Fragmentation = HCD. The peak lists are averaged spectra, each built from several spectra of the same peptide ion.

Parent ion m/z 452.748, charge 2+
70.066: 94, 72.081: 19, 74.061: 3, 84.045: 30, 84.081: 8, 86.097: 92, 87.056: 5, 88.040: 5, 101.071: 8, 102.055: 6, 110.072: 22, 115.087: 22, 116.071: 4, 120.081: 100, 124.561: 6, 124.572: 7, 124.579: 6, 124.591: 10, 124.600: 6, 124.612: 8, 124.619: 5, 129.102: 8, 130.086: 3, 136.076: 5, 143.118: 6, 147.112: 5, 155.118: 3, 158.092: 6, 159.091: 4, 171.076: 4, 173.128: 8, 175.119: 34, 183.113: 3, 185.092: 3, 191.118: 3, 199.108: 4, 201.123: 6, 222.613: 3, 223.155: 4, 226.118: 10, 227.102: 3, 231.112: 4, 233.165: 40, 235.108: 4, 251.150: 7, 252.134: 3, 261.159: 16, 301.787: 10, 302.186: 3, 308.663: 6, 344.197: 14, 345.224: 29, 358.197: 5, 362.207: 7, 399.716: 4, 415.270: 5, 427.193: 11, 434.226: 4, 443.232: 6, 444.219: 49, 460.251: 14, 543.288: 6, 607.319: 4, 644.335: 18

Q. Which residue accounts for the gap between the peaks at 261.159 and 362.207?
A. The gap equals 101.048 and corresponds to threonine (T), which has a residue mass of 101.048.

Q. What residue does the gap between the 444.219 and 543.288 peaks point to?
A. Gap of 99.069 observed, consistent with residue mass 99.068 for valine (V).

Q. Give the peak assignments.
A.
| m/z | ion |
|---|---|
| 175.12 | y_1 +R |
| 444.22 | y_4 +PGD |
| 222.61 | y_4++ |
| 543.29 | y_5 +V |
| 644.34 | y_6 +T |
| 261.16 | b_2 +LF |
| 362.21 | b_3 +T |
| 158.09 | y_1-NH3 |
| 427.19 | y_4-NH3 |
| 344.20 | b_3-H2O |
| 233.17 | a_2 |
| 173.13 | internal TV-CO |
| 183.11 | internal TV-H2O |
| 201.12 | internal TV |
| 70.07 | immonium P |
| 72.08 | immonium V |
| 74.06 | immonium T |
| 86.10 | immonium L/I |
| 88.04 | immonium D |
| 120.08 | immonium F |

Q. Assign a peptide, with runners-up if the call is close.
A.
1. LFTVPGDR (0.98)

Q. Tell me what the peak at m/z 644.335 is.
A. Identity of m/z 644.335: y_6 - the last 6 residues (TVPGDR), charge 1+.

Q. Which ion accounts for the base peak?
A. m/z 120.081 represents immonium F, namely the immonium ion of phenylalanine.

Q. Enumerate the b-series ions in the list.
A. b2 and b3.